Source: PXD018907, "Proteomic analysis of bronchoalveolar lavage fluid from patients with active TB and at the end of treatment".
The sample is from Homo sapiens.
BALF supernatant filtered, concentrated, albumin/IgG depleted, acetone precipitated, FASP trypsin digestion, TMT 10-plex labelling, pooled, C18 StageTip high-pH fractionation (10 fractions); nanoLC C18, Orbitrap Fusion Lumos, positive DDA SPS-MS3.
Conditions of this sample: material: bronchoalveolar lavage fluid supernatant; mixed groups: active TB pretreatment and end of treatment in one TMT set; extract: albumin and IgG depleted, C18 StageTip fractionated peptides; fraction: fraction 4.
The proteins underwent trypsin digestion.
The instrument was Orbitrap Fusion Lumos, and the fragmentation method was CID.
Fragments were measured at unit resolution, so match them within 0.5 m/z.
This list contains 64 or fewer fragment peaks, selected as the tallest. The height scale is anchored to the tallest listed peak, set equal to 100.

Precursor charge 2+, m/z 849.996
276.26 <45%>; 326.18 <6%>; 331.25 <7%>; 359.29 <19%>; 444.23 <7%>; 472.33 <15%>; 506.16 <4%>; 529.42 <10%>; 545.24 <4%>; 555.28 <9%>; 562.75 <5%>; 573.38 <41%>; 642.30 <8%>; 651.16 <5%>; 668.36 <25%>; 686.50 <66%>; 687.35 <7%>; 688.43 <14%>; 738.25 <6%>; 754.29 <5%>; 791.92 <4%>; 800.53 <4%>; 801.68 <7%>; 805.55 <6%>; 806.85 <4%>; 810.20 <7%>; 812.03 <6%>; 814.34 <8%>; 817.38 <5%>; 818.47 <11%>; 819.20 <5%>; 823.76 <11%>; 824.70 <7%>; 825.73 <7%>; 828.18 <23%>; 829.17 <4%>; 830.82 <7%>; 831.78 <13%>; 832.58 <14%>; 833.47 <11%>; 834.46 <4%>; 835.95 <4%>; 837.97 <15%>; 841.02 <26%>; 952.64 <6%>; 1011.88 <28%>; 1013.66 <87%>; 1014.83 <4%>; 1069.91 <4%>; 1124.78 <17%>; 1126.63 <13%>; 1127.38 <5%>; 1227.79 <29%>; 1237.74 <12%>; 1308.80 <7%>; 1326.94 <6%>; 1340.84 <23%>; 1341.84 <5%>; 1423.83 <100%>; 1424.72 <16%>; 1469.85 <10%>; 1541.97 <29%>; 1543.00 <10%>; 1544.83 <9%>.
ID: (tmt)-ELTLPVELLADTR
Match confidence: secure
Mods: a TMT 6/10/11-plex tag on the N-terminus
Elemental formula: C73[13C]4H132N17[15N]O24
Calculated monoisotopic mass: 1697.9766 Da
Bonds covered: 10 of 12
From protein: BPI fold-containing family B member 2 (BPIFB2, Q8N4F0)
Taxon: Homo sapiens
Peptide ends: one end was not made by the enzyme
Order not shown by the fragments: P5-V6, T12-R13
Peaks accounted for: y(2) 276.26 | y(6) 688.43 | y(7) 817.38 | y(9) 1013.66 | y(10) 1126.63 | y(11) 1227.79 | y(12) 1340.84 | b(1) 359.29 | b(2) 472.33 | b(3) 573.38 | b(4) 686.50 | b(8) 1124.78 | b(9) 1237.74 | b(10) 1308.80 | b(11) 1423.83 | y(7)-NH3 800.53 | b(4)-H2O 668.36 | a(1) 331.25 | precursor-H2O(2+) 841.02 | b(4)+i 687.35 | y(9)+i 1014.83 | y(12)+i 1341.84 | b(11)+i 1424.72